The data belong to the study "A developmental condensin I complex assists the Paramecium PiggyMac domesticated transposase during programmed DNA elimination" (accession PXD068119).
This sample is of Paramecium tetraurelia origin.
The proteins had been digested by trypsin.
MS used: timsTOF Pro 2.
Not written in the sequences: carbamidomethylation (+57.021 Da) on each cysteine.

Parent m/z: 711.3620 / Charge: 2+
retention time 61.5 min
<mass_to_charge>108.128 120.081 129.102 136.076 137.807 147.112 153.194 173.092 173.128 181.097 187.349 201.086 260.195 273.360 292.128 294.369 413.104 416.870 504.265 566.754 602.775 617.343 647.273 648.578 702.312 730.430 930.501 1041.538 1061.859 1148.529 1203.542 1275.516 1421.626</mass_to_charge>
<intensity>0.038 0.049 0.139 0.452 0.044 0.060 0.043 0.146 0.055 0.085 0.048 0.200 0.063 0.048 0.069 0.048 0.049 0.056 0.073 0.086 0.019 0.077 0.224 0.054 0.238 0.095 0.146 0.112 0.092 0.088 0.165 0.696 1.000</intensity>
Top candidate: AEYQEAILEDLK
Certainty: high, 99%
Modifications: none | Formula: C63H100N14O23 | Calculated mass: 1420.7086 Da | Precursor error: +0.6 ppm | Intensity explained: 32% | Cleavages seen: 7 of 11 | Precursor neutral mass: 1420.709 Da
Matched peaks: 129.102 (y1-H2O), 136.076 (imm Y), 147.112 (y1), 173.092 (a2), 201.086 (b2), 260.195 (y2), 504.265 (y4), 617.343 (y5), 730.430 (y6), 930.501 (y8), 1041.538 (y9-NH3)